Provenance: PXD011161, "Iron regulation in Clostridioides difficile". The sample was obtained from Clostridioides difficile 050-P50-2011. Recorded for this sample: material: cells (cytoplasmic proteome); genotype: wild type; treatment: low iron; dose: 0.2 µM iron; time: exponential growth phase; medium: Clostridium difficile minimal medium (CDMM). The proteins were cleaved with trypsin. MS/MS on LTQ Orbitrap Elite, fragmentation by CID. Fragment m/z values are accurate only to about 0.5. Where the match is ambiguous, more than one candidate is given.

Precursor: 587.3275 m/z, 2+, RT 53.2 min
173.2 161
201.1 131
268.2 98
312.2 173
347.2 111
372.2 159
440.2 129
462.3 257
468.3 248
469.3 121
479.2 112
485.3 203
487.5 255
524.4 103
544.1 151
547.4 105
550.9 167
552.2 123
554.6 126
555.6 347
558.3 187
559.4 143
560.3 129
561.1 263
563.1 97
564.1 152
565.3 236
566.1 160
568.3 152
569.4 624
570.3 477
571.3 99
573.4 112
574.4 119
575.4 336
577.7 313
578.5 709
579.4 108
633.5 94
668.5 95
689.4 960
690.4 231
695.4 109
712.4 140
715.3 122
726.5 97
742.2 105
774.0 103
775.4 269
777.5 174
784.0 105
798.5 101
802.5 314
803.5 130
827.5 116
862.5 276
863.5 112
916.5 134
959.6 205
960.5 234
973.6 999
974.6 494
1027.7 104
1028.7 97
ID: SLGNINIDSIK
Conf.: 0.99
Elemental formula: C50H88N14O18
Mass error: +0.3 ppm
Share of listed intensity explained: 48%
Cleavages seen: 8 of 10
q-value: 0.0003
Protein: Chromosome partition protein Smc (smc, Q18BB2)
Residues: 978-988
Organism: Clostridioides difficile
Stretches of unproven order: S1-L2, S9-I10
Peak labels:
173.2 161 a2
201.1 131 b2
268.2 98 n/a
312.2 173 n/a
347.2 111 y3
372.2 159 b4
440.2 129 n/a
462.3 257 y4
468.3 248 b5-NH3
469.3 121 n/a
479.2 112 n/a
485.3 203 b5
487.5 255 y9²⁺
524.4 103 n/a
544.1 151 n/a
547.4 105 n/a
550.9 167 n/a
552.2 123 n/a
554.6 126 n/a
555.6 347 n/a
558.3 187 y5-NH3
559.4 143 n/a
560.3 129 n/a
561.1 263 n/a
563.1 97 n/a
564.1 152 n/a
565.3 236 n/a
566.1 160 n/a
568.3 152 n/a
569.4 624 n/a
570.3 477 n/a
571.3 99 n/a
573.4 112 n/a
574.4 119 n/a
575.4 336 y5
577.7 313 n/a
578.5 709 precursor-H2O²⁺
579.4 108 n/a
633.5 94 n/a
668.5 95 n/a
689.4 960 y6
690.4 231 y6 M+1
695.4 109 b7-NH3
712.4 140 b7
715.3 122 n/a
726.5 97 n/a
742.2 105 n/a
774.0 103 n/a
775.4 269 n/a
777.5 174 n/a
784.0 105 n/a
798.5 101 n/a
802.5 314 y7
803.5 130 y7 M+1
827.5 116 b8
862.5 276 n/a
863.5 112 n/a
916.5 134 y8
959.6 205 n/a
960.5 234 n/a
973.6 999 y9
974.6 494 y9 M+1
1027.7 104 b10
1028.7 97 n/a